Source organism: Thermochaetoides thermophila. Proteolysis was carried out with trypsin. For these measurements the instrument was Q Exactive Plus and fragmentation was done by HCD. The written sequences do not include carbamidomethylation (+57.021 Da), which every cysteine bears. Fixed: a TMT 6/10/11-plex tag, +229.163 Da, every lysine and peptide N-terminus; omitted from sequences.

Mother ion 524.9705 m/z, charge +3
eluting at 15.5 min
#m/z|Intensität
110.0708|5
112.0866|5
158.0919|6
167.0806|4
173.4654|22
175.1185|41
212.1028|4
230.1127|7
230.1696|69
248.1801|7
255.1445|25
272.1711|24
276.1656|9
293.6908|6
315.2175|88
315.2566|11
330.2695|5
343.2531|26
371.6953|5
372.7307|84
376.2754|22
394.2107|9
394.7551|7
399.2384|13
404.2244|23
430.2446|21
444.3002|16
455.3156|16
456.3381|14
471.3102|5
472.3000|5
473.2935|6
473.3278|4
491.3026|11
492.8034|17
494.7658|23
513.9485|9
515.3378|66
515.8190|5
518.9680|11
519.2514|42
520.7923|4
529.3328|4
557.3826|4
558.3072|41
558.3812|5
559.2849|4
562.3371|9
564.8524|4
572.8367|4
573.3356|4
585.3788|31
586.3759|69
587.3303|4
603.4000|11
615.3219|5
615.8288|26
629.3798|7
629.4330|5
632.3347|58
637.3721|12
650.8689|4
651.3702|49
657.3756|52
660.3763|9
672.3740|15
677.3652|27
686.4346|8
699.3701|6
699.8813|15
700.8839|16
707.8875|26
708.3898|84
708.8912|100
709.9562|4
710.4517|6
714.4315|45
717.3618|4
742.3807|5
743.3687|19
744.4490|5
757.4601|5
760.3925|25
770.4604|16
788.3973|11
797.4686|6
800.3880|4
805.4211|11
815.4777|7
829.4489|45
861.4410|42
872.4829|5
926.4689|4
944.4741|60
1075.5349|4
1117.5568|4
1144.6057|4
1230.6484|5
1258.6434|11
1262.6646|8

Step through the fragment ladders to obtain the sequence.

The uncharged mass of the precursor at m/z 524.9705 (3+) is 1571.890 Da.

Starting from water plus a proton (19.018), the y series reads from the C-terminus:
y1 175.1185: +156.1007 = R
y2 272.1711: +97.0526 = P
y3 629.4330: +357.2619 = K(+229.16)
y4 744.4490: +115.0160 = D
y(n) 1117.5568: +373.1078 = a gap, left open
y(n) 1230.6484: +113.0916 = L/I
Mass difference, last y ion to MH+: 342.25 = L/I with the terminal +229.16

b series from the N-terminal end, starting value H+ (1.007):
b1 343.2531: +342.2458 = L/I with the terminal +229.16
b2 456.3381: +113.0850 = L/I
b3 585.3788: +129.0407 = E
b5 829.4489: +244.0701 = a gap that could be D + E, or M(+15.99) + P
b6 944.4741: +115.0252 = D
Difference between MH+ less water and the last b ion: 610.41 = a gap, left open

What the steps support is LLE<gap 244.0701>DKPR; they leave the rest open. Leu and Ile weigh the same, so both are written L.

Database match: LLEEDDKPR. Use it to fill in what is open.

Gap 244.0701 -> ED (244.070)
The whole peptide comes to 1571.892 Da, against 1571.890 measured.

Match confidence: high
Fragment matches:
mz,ion
175.12,y1
272.17,y2
629.43,y3
315.22,y3++
744.45,y4
372.73,y4++
430.24,y5++
494.77,y6++
1117.56,y7
559.28,y7++
1230.65,y8
615.83,y8++
343.25,b1
456.34,b2
585.38,b3
829.45,b5
944.47,b6
651.37,b7++
158.09,y1-NH3
255.14,y2-NH3
926.47,b6-H2O
315.26,a1
557.38,a3
518.97,parent-H2O+++
717.36,int. EDDK
112.09,immonium R-NH3
230.17,whole tag